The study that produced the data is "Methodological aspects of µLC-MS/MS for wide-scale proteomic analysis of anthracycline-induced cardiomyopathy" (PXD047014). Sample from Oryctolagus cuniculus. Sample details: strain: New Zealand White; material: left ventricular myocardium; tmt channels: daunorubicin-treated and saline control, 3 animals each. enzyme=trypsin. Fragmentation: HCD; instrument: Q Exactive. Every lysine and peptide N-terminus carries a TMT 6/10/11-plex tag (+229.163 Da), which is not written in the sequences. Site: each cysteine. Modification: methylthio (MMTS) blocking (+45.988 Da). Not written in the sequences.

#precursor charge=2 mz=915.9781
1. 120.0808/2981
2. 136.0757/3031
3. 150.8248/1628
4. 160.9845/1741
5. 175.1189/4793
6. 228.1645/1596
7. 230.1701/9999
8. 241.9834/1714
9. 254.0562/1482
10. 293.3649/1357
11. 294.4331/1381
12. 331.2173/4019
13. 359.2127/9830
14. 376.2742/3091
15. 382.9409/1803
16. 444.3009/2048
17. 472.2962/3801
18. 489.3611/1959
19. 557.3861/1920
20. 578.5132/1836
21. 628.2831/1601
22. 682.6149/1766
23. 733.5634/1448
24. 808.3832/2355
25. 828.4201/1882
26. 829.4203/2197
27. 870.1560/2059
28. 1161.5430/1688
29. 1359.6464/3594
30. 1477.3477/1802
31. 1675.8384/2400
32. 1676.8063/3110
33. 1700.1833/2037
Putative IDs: {"ELPTAFDYIEFTR": "90%"}
Molecular formula: C83[13C]4H128N17[15N]O25
Error: +0.8 ppm
Intensity explained: 53%
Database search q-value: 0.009
Taxon: Oryctolagus cuniculus
Stretches of unproven order: P3-T4, A5-D7, Y8-T12
Peak annotations: imm F 120.0808, imm Y 136.0757, y1 175.1189, intact tag 230.1701, a1 331.2173, b1 359.2127, a2 444.3009, b2 472.2962, y6 828.4201, y9 1161.5430, y11 1359.6464